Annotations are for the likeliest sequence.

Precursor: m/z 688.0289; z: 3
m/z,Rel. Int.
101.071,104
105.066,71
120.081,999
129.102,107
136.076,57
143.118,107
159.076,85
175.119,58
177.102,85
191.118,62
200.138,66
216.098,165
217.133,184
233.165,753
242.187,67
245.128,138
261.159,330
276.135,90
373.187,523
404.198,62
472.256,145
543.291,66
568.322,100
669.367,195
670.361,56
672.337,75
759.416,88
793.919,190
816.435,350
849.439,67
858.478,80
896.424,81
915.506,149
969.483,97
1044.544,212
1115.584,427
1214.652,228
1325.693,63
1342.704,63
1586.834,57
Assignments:
101.071 → immonium Q
120.081 → immonium F
129.102 → y1-H2O
159.076 → internal TG
216.098 → internal SQ
217.133 → internal PF-CO
233.165 → a2
245.128 → internal PF
261.159 → b2
276.135 → internal FQ
373.187 → internal QPF
472.256 → internal PFQV
543.291 → internal PFQVA
568.322 → y5
669.367 → y6
672.337 → internal PFQVAE
793.919 → y14(2+)
816.435 → y7
849.439 → y15-NH3(2+)
915.506 → y8
1044.544 → y9
1115.584 → y10
1214.652 → y11
1325.693 → y12-NH3
1342.704 → y12
1586.834 → y14
Putative peptide: FLSQPFQVAEVFTGH[+57.0215]LGK
Posterior probability: 70%

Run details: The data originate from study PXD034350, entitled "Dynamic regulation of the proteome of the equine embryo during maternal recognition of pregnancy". Species of origin: Equus caballus. Experimental condition: material: embryo (conceptus). Digested with trypsin. MS instrument: Q Exactive HF | fragmentation: HCD.